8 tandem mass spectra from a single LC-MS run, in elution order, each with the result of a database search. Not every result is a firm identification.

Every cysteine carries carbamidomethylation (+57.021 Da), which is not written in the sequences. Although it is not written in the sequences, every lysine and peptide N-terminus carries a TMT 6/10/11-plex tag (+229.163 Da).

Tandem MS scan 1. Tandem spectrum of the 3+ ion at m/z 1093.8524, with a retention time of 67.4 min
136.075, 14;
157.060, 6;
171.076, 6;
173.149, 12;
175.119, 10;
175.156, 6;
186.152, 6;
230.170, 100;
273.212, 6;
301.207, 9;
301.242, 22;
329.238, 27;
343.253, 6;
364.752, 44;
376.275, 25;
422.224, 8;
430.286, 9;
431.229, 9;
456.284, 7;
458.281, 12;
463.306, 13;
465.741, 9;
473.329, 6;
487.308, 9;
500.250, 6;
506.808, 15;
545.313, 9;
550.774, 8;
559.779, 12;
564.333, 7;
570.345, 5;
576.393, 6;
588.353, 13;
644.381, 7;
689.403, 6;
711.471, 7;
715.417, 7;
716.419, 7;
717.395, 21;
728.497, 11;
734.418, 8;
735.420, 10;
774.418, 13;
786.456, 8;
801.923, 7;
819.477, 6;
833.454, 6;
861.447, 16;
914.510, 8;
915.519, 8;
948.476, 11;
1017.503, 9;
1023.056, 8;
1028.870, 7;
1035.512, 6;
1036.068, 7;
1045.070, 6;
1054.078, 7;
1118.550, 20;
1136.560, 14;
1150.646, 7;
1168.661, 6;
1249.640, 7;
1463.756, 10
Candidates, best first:
* VTGTEGSSSTLVDYTSTSS(ph)TGGS(ph)PVRK (long shot)
* VTGTEGSSSTLVDYTS(ph)TSSTGGS(ph)PVRK (long shot)
* VTGTEGSSSTLVDYTSTS(ph)STGGS(ph)PVRK (long shot)
* VTGTEGSSSTLVDYTST(ph)SSTGGS(ph)PVRK (long shot)
The peaks do not settle the modification site.
Neutral mass: 3278.535 Da
Peak identities, assuming the first: 376.275 -> y1 +K; 728.497 -> y4 +PVR; 364.752 -> y4²⁺; 329.238 -> b1 +V; 430.286 -> b2 +T; 487.308 -> b3 +G; 588.353 -> b4 +T; 717.395 -> b5 +E; 774.418 -> b6 +G; 861.447 -> b7 +S; 948.476 -> b8 +S; 1035.512 -> b9 +S; 1136.560 -> b10 +T; 1249.640 -> b11 +L; 711.471 -> y4-NH3; 456.284 -> y7-H3PO4²⁺; 506.808 -> y8-H3PO4²⁺; 570.345 -> b4-H2O; 1017.503 -> b9-H2O; 1118.550 -> b10-H2O; 301.242 -> a1; 689.403 -> a5; 833.454 -> a7; 136.075 -> Imm-Y; 230.170 -> intact tag

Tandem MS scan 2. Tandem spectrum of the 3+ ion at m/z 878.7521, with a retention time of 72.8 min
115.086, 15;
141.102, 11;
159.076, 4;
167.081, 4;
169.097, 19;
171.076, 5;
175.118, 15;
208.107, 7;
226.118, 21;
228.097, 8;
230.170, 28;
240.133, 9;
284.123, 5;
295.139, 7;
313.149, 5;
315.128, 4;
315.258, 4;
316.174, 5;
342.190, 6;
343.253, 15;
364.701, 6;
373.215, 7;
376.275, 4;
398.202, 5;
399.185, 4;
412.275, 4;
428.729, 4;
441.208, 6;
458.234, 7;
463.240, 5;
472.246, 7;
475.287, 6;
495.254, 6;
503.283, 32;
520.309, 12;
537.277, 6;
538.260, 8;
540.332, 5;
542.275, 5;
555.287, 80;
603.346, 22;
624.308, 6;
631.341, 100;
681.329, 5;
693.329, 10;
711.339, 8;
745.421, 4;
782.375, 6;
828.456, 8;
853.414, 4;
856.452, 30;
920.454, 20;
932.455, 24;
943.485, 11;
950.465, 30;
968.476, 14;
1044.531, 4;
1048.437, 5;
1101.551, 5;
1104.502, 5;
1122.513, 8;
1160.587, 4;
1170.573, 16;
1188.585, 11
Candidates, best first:
* LCQPQSTGSLLGDPAASS(ph)PPGER (very likely)
Chemical formula: C104[13C]4H178N30[15N]O41PS | Neutral mass: 2633.234 Da | Residues whose order the peaks leave open: P4-Q5, L10-D13, P14-S18, P20-E22
Peak identities: 175.118 -> y1 +R; 458.234 -> y4 +PGE; 555.287 -> y5 +P; 1048.437 -> y10; 343.253 -> b1 +L; 503.283 -> b2 +C; 631.341 -> b3 +Q; 856.452 -> b5 +PQ; 943.485 -> b6 +S; 1044.531 -> b7 +T; 1101.551 -> b8 +G; 1188.585 -> b9 +S; 441.208 -> y4-NH3; 537.277 -> y5-H2O; 538.260 -> y5-NH3; 624.308 -> y6-H3PO4; 711.339 -> y7-H3PO4; 782.375 -> y8-H3PO4; 853.414 -> y9-H3PO4; 950.465 -> y10-H3PO4; 1122.513 -> y12-H3PO4; 1170.573 -> b9-H2O; 315.258 -> a1; 475.287 -> a2; 603.346 -> a3; 828.456 -> a5; 1160.587 -> a9; 141.102 -> int(PA-CO); 159.076 -> int(TG); 169.097 -> int(PA); 226.118 -> int(QP); 240.133 -> int(PAA); 284.123 -> int(DPA); 295.139 -> int(PQS-H2O); 313.149 -> int(PQS); 230.170 -> intact tag

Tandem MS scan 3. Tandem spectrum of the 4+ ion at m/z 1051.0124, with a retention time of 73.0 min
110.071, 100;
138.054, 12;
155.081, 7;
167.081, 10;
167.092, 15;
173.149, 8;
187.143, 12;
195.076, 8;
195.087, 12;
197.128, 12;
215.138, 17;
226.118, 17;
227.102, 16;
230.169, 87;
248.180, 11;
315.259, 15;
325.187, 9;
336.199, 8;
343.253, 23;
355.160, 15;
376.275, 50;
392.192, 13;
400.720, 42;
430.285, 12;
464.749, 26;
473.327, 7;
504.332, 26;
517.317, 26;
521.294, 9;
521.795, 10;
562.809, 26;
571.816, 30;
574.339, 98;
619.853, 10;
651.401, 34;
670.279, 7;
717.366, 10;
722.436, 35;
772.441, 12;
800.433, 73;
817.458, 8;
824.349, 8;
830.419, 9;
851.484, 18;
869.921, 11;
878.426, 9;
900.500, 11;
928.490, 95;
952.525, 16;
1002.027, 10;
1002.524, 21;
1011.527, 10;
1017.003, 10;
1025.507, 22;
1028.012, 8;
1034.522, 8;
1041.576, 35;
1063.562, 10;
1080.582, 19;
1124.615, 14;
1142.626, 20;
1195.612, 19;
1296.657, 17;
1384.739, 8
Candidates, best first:
* LSSGPEQITLEASSTEGHPGAPS(ph)PQHTDQTEAFQK (toss-up)
* LSSGPEQITLEAS(ph)STEGHPGAPSPQHTDQTEAFQK (long shot)
* LSSGPEQITLEASS(ph)TEGHPGAPSPQHTDQTEAFQK (long shot)
* LSSGPEQITLEASST(ph)EGHPGAPSPQHTDQTEAFQK (long shot)
The peaks do not settle the modification site.
Neutral mass: 4200.020 Da
Peak identities, assuming the first: 376.275 -> y1 +K; 504.332 -> y2 +Q; 651.401 -> y3 +F; 722.436 -> y4 +A; 851.484 -> y5 +E; 952.525 -> y6 +T; 1080.582 -> y7 +Q; 1195.612 -> y8 +D; 1296.657 -> y9 +T; 717.366 -> y10²⁺ +H; 343.253 -> b1 +L; 430.285 -> b2 +S; 517.317 -> b3 +S; 574.339 -> b4 +G; 800.433 -> b6 +PE; 928.490 -> b7 +Q; 1041.576 -> b8 +I; 1142.626 -> b9 +T; 1384.739 -> b11 +LE; 1063.562 -> y7-NH3; 1025.507 -> y17-H3PO4²⁺; 1124.615 -> b9-H2O; 315.259 -> a1; 772.441 -> a6; 900.500 -> a7; 155.081 -> int(GP); 167.092 -> int(GH-CO); 187.143 -> int(IT-CO); 195.087 -> int(GH); 197.128 -> int(IT-H2O); 215.138 -> int(IT); 226.118 -> int(PQ); 227.102 -> int(PE); 355.160 -> int(PEQ); 110.071 -> Imm-H; 230.169 -> intact tag

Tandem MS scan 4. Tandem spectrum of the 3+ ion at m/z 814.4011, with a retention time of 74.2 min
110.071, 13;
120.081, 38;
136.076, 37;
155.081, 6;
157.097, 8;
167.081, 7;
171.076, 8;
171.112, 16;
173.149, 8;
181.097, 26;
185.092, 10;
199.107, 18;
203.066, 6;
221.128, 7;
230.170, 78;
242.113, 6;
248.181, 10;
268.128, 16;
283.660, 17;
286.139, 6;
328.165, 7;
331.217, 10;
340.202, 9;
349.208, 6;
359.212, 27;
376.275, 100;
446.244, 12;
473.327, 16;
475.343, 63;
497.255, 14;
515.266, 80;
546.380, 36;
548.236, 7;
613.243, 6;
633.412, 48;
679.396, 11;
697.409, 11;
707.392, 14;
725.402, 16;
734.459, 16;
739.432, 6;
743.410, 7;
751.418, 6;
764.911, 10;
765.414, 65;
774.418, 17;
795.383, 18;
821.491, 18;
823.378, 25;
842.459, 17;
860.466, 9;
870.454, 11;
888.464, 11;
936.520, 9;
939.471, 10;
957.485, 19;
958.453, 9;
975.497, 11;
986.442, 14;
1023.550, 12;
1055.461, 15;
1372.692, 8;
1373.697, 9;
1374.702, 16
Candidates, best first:
* ESS(ph)PLYSPTFSDSTSAVK (near certain)
Chemical formula: C99[13C]8H168N21[15N]2O39P | Neutral mass: 2440.181 Da | Residues whose order the peaks leave open: P4-L5, S7-F10
Peak identities: 376.275 -> y1 +K; 475.343 -> y2 +V; 546.380 -> y3 +A; 633.412 -> y4 +S; 734.459 -> y5 +T; 821.491 -> y6 +S; 936.520 -> y7 +D; 1023.550 -> y8 +S; 359.212 -> b1 +E; 446.244 -> b2 +S; 613.243 -> b3 +S(ph); 823.378 -> b5 +PL; 986.442 -> b6 +Y; 515.266 -> b3-H3PO4; 725.402 -> b5-H3PO4; 888.464 -> b6-H3PO4; 975.497 -> b7-H3PO4; 1055.461 -> b7-H2O; 331.217 -> a1; 795.383 -> a5; 157.097 -> int(SP-CO); 167.081 -> int(SP-H2O); 171.112 -> int(AV); 181.097 -> int(PT-H2O); 185.092 -> int(SP); 199.107 -> int(PT); 203.066 -> int(SD); 268.128 -> int(SPT-H2O); 286.139 -> int(SPT); 548.236 -> int(PTFSD); 120.081 -> Imm-F; 136.076 -> Imm-Y; 230.170 -> intact tag

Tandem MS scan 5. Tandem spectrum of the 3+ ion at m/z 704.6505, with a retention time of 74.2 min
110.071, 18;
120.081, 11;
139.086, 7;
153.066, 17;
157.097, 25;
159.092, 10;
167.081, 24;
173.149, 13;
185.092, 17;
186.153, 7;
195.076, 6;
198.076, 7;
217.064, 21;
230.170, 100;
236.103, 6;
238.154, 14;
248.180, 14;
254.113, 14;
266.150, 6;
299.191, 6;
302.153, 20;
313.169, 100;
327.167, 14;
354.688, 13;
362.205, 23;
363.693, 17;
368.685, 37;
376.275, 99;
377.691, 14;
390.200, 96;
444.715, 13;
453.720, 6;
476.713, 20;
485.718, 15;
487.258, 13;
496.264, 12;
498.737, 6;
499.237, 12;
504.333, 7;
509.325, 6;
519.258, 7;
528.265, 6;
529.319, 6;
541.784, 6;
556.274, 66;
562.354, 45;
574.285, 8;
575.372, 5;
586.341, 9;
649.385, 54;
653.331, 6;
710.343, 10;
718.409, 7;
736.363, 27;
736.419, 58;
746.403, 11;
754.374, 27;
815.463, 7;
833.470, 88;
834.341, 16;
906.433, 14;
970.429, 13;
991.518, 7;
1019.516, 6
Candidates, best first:
* CPS(ph)PTM(ox)S(ph)LPSSWK (very likely)
Chemical formula: C80[13C]8H142N18[15N]2O31P2S2 | Neutral mass: 2110.930 Da | Residues whose order the peaks leave open: P2-L8
Peak identities: 376.275 -> y1 +K; 562.354 -> y2 +W; 649.385 -> y3 +S; 736.419 -> y4 +S; 833.470 -> y5 +P; 390.200 -> b1 +C; 718.409 -> y4-H2O; 815.463 -> y5-H2O; 556.274 -> b3-H3PO4; 653.331 -> b4-H3PO4; 754.374 -> b5-H3PO4; 834.341 -> b5-H2O; 362.205 -> a1; 157.097 -> int(PS-CO); 167.081 -> int(PS-H2O); 185.092 -> int(PS); 159.092 -> Imm-W; 230.170 -> intact tag

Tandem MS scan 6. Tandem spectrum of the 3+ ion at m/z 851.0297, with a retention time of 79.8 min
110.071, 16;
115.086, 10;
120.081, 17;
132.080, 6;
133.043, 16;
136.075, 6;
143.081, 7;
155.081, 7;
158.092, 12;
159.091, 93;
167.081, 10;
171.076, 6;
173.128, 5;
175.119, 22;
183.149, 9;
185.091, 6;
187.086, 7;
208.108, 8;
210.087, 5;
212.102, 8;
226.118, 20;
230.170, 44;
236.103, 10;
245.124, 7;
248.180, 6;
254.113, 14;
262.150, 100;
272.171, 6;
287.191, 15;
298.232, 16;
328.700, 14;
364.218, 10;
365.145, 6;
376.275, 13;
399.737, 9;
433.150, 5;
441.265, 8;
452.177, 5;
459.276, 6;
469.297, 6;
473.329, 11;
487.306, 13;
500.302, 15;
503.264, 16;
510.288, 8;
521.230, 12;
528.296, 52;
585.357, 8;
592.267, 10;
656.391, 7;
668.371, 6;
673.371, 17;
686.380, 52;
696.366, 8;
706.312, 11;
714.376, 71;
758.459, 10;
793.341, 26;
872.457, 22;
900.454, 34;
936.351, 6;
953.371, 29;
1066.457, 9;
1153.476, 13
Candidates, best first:
* GPGSWWTS(ph)TESLCSNASGDSR (toss-up)
* GPGSWWT(ph)STESLCSNASGDSR (long shot)
* GPGSWWTST(ph)ESLCSNASGDSR (long shot)
The peaks do not settle the modification site.
Neutral mass: 2550.067 Da
Peak identities, assuming the first: 175.119 -> y1 +R; 262.150 -> y2 +S; 521.230 -> y5 +SGD; 592.267 -> y6 +A; 706.312 -> y7 +N; 793.341 -> y8 +S; 953.371 -> y9 +C; 1066.457 -> y10 +L; 287.191 -> b1 +G; 441.265 -> b3 +PG; 528.296 -> b4 +S; 714.376 -> b5 +W; 900.454 -> b6 +W; 158.092 -> y1-NH3; 245.124 -> y2-NH3; 936.351 -> y9-NH3; 510.288 -> b4-H2O; 696.366 -> b5-H2O; 500.302 -> a4; 686.380 -> a5; 872.457 -> a6; 155.081 -> int(PG); 433.150 -> int(CSNA); 133.043 -> Imm-C(cam); 159.091 -> Imm-W; 230.170 -> intact tag

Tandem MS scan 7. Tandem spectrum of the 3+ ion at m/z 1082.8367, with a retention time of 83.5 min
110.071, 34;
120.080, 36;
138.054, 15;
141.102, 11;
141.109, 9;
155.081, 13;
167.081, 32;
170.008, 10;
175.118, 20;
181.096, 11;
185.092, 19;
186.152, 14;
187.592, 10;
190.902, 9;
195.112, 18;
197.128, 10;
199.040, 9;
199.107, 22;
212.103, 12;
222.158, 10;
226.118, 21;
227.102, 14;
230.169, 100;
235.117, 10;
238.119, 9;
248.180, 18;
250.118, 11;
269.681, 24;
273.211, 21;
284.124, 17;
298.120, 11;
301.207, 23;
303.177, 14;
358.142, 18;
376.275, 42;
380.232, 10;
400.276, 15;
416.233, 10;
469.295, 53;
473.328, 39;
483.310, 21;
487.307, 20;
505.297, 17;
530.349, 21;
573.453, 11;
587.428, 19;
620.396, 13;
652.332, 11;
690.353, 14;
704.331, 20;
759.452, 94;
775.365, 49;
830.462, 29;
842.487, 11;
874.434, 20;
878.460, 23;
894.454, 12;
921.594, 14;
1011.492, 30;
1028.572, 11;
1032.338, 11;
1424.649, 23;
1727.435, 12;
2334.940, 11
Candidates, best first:
* GAFM(ox)LEPEGM(ox)S(ph)PMEPAGVSPMPGTQK (long shot)
* GAFM(ox)LEPEGM(ox)SPMEPAGVS(ph)PMPGTQK (long shot)
* GAFM(ox)LEPEGMS(ph)PMEPAGVSPM(ox)PGTQK (long shot)
* GAFM(ox)LEPEGMS(ph)PM(ox)EPAGVSPMPGTQK (long shot)
The peaks do not settle the modification site.
Neutral mass: 3245.488 Da
Peak identities, assuming the first: 376.275 -> y1 +K; 759.452 -> y5; 380.232 -> y5²⁺; 878.460 -> y15²⁺; 505.297 -> b3 +GAF; 652.332 -> b4 +M(ox); 894.454 -> b6 +LE; 487.307 -> y2-NH3; 830.462 -> b6-CH4SO; 226.118 -> int(PAG); 284.124 -> int(PEG); 358.142 -> int(PME); 120.080 -> Imm-F; 230.169 -> intact tag

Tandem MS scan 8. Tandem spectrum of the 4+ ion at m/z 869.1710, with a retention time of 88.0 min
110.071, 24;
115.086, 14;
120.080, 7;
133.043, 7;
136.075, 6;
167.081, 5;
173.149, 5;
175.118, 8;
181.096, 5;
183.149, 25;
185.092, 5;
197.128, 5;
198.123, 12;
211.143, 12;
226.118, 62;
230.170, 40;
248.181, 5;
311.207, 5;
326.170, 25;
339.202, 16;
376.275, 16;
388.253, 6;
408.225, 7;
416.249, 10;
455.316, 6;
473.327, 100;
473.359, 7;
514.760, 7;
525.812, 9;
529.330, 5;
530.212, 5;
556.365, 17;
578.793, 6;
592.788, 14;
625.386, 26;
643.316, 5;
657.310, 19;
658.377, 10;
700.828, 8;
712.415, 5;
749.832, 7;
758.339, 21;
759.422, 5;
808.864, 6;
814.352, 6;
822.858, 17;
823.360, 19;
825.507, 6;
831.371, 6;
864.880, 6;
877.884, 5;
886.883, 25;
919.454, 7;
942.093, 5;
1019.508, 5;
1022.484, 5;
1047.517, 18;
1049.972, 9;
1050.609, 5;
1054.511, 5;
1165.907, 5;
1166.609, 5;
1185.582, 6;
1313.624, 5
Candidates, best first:
* WLETCQHESDEQPLDPIPQISST(ph)PK (very likely)
Chemical formula: C143[13C]8H236N35[15N]2O52PS | Neutral mass: 3472.655 Da | Residues whose order the peaks leave open: P13-I17, P18-T23
Peak identities: 376.275 -> y1 +K; 473.327 -> y2 +P; 1166.609 -> y8; 416.249 -> b1 +W; 529.330 -> b2 +L; 658.377 -> b3 +E; 759.422 -> b4 +T; 919.454 -> b5 +C; 1047.517 -> b6 +Q; 592.788 -> b7²⁺ +H; 1313.624 -> b8 +E; 657.310 -> b8²⁺; 700.828 -> b9²⁺ +S; 758.339 -> b10²⁺ +D; 822.858 -> b11²⁺ +E; 886.883 -> b12²⁺ +Q; 455.316 -> y2-H2O; 556.365 -> y3-H3PO4; 749.832 -> b10-NH3²⁺; 814.352 -> b11-NH3²⁺; 877.884 -> b12-H2O²⁺; 388.253 -> a1; 183.149 -> int(PL-CO); 198.123 -> int(QP-CO); 211.143 -> int(PL); 226.118 -> int(QP); 326.170 -> int(PLD); 339.202 -> int(QPL); 110.071 -> Imm-H; 133.043 -> Imm-C(cam); 230.170 -> intact tag; 823.360 -> b11²⁺ iso1

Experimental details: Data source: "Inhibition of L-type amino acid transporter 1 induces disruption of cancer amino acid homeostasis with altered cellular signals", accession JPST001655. The sample was obtained from Homo sapiens. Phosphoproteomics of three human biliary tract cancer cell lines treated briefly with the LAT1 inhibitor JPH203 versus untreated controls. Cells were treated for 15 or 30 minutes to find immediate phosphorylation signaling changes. Sample conditions: material: biliary tract cancer cells; strain: KKU-100; time: 15 min; extract: Fe(III)-IMAC phosphopeptide enrichment. Digestion protease: trypsin. The mass spectrometer used for acquisition was Q Exactive.